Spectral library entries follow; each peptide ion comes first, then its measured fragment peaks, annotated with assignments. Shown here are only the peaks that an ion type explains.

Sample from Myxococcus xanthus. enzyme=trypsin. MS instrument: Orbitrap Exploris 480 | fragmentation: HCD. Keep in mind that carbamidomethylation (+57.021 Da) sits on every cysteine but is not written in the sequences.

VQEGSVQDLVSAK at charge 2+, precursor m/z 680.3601
pico m/z 258.109, int. 82 "int(QE)"
pico m/z 305.182, int. 268 "y3"
pico m/z 357.179, int. 137 "b3"
pico m/z 404.250, int. 101 "y4"
pico m/z 621.819, int. 257 "y12-H2O^2"
pico m/z 632.362, int. 125 "y6"
pico m/z 760.420, int. 241 "y7"
pico m/z 859.490, int. 131 "y8"
pico m/z 946.522, int. 112 "y9"
pico m/z 1003.541, int. 492 "y10"
pico m/z 1114.575, int. 133 "y11-H2O"
pico m/z 1132.584, int. 999 "y11"
pico m/z 1243.613, int. 125 "y12-NH3"
Certainty: firm, 99%

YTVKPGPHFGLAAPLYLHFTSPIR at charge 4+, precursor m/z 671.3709
pico m/z 265.118, int. 305 "b2"
pico m/z 346.175, int. 155 "b3-H2O"
pico m/z 429.236, int. 492 "y7^2"
pico m/z 440.736, int. 240 "b8^2"
pico m/z 472.280, int. 111 "y4"
pico m/z 542.780, int. 204 "b10^2"
pico m/z 567.305, int. 149 "y9^2"
pico m/z 573.336, int. 507 "y5"
pico m/z 599.323, int. 123 "b11^2"
pico m/z 666.876, int. 173 "prec-H2O^4"
pico m/z 667.121, int. 272 "prec-NH3^4"
pico m/z 667.369, int. 229 "prec-NH3^4 iso1"
pico m/z 707.895, int. 220 "y12^2"
pico m/z 720.404, int. 832 "y6"
pico m/z 731.066, int. 656 "y20^3"
pico m/z 731.398, int. 999 "y20^3 iso1"
pico m/z 743.414, int. 253 "b7"
pico m/z 773.761, int. 180 "y21^3"
pico m/z 774.101, int. 281 "y21^3 iso1"
pico m/z 775.435, int. 272 "b15^2"
pico m/z 799.946, int. 121 "y14^2"
pico m/z 806.785, int. 163 "y22^3"
pico m/z 828.465, int. 197 "y15^2"
pico m/z 848.438, int. 118 "b16-NH3^2"
pico m/z 856.970, int. 249 "b16^2"
pico m/z 857.462, int. 776 "y7"
pico m/z 880.458, int. 113 "b8"
pico m/z 901.995, int. 146 "y16^2"
pico m/z 913.500, int. 147 "b17^2"
pico m/z 970.548, int. 202 "y8"
pico m/z 1133.602, int. 130 "y9"
pico m/z 1343.752, int. 222 "y11"
Certainty: firm, 99%

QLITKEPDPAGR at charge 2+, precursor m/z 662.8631
pico m/z 337.222, int. 41 "b3-H2O"
pico m/z 355.234, int. 150 "b3"
pico m/z 400.230, int. 999 "y4"
pico m/z 435.227, int. 43 "y8^2"
pico m/z 439.256, int. 40 "b4-NH3"
pico m/z 456.281, int. 32 "b4"
pico m/z 472.272, int. 48 "int(ITKE)"
pico m/z 485.750, int. 59 "y9^2"
pico m/z 542.293, int. 76 "y10^2"
pico m/z 566.365, int. 37 "b5-H2O"
pico m/z 584.374, int. 36 "b5"
pico m/z 612.310, int. 464 "y6"
pico m/z 653.862, int. 453 "prec-H2O^2"
pico m/z 654.355, int. 819 "prec-NH3^2"
pico m/z 695.411, int. 48 "b6-H2O"
pico m/z 696.395, int. 142 "b6-NH3"
pico m/z 713.417, int. 85 "b6"
pico m/z 741.353, int. 265 "y7"
pico m/z 869.450, int. 156 "y8"
pico m/z 907.485, int. 86 "b8-H2O"
pico m/z 908.480, int. 134 "b8-NH3"
pico m/z 925.499, int. 109 "b8"
pico m/z 970.494, int. 394 "y9"
pico m/z 1083.582, int. 182 "y10"
Certainty: firm, 99%

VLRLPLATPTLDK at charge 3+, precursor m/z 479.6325
pico m/z 262.140, int. 147 "y2"
pico m/z 287.167, int. 443 "y5^2"
pico m/z 290.202, int. 735 "b5^2"
pico m/z 337.689, int. 72 "y6^2"
pico m/z 346.746, int. 69 "b6^2"
pico m/z 369.261, int. 137 "b3"
pico m/z 375.224, int. 190 "y3"
pico m/z 382.264, int. 100 "b7^2"
pico m/z 427.218, int. 211 "int(PTLD)"
pico m/z 473.631, int. 206 "prec-H2O^3"
pico m/z 476.272, int. 248 "y4"
pico m/z 482.347, int. 345 "b4"
pico m/z 555.316, int. 118 "y5-H2O"
pico m/z 573.324, int. 999 "y5"
pico m/z 604.350, int. 281 "y11-NH3^2"
pico m/z 612.868, int. 73 "y11^2"
pico m/z 660.409, int. 163 "y12-H2O^2"
pico m/z 669.408, int. 67 "y12^2"
pico m/z 674.375, int. 283 "y6"
pico m/z 692.482, int. 453 "b6"
pico m/z 727.402, int. 159 "y7-H2O"
pico m/z 735.529, int. 135 "a7"
pico m/z 745.412, int. 253 "y7"
pico m/z 763.517, int. 488 "b7"
pico m/z 864.564, int. 82 "b8"
Certainty: firm, 99%

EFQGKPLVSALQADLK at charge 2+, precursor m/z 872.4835
pico m/z 259.108, int. 55 "b2-H2O"
pico m/z 260.196, int. 142 "y2"
pico m/z 276.134, int. 41 "int(FQ)"
pico m/z 277.119, int. 40 "b2"
pico m/z 314.183, int. 120 "int(QGK)"
pico m/z 387.167, int. 164 "b3-H2O"
pico m/z 405.174, int. 70 "b3"
pico m/z 444.187, int. 65 "b4-H2O"
pico m/z 446.258, int. 42 "y4"
pico m/z 462.196, int. 45 "b4"
pico m/z 590.297, int. 64 "b5"
pico m/z 725.927, int. 49 "y14-NH3^2"
pico m/z 807.968, int. 49 "y15^2"
pico m/z 845.472, int. 134 "y8"
pico m/z 899.504, int. 52 "b8"
pico m/z 944.541, int. 39 "y9"
pico m/z 1154.677, int. 999 "y11"
pico m/z 1282.754, int. 39 "y12"
pico m/z 1339.787, int. 90 "y13"
pico m/z 1484.771, int. 81 "b14"
Certainty: firm, 99%